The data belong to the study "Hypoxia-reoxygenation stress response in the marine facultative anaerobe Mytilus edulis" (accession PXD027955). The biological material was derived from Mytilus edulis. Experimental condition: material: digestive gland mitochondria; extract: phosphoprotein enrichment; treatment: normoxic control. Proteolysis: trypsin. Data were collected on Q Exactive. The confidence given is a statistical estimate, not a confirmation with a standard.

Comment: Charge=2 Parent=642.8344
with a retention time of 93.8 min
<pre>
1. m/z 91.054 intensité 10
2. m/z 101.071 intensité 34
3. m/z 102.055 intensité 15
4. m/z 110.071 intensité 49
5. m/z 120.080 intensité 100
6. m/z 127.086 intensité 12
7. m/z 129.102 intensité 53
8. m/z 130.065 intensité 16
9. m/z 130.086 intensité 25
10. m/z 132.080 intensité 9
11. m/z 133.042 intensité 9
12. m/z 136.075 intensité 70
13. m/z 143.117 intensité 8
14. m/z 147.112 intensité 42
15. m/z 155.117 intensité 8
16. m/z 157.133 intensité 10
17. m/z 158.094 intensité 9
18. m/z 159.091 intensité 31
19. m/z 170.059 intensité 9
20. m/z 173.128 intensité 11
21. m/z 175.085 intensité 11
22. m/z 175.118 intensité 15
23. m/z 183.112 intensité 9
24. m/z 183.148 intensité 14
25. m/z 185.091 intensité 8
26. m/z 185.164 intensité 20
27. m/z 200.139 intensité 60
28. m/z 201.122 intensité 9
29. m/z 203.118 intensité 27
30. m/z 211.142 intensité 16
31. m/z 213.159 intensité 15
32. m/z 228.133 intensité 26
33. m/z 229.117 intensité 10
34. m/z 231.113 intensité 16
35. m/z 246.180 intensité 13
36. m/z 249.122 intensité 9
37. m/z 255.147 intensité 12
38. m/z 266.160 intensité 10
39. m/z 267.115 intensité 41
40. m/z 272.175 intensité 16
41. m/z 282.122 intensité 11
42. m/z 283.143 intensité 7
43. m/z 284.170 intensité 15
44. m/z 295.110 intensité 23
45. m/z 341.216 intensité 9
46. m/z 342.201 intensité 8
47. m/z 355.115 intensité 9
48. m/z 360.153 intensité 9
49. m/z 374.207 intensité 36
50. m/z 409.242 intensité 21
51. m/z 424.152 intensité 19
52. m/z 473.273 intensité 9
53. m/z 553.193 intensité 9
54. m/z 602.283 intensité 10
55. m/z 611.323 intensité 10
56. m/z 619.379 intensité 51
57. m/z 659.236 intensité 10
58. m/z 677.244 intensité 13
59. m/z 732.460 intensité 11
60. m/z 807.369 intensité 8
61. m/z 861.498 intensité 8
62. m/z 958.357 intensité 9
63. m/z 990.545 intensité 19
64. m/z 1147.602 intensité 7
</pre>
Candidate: M[+15.9949]FEEIPIYVK
Reliability: very high
Elemental formula: C61H93N11O17S | Calculated monoisotopic mass: 1283.6472 Da | Bond coverage: 7 of 9 | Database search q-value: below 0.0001 | Observed mass: 1283.654 Da
Fragment annotation: 120.080 = immonium F, 136.075 = immonium Y, 129.102 = y1-18, 619.379 = y5, 147.112 = y1, 267.115 = a2, 374.207 = int. PIY, 130.086 = y1-17, 295.110 = b2, 409.242 = y3, 990.545 = y8, 424.152 = b3, 231.113 = b2-64, 102.055 = immonium E, 246.180 = y2, 732.460 = y6, 602.283 = b5-64, 473.273 = int. PIYV, 553.193 = b4, 360.153 = b3-64, 861.498 = y7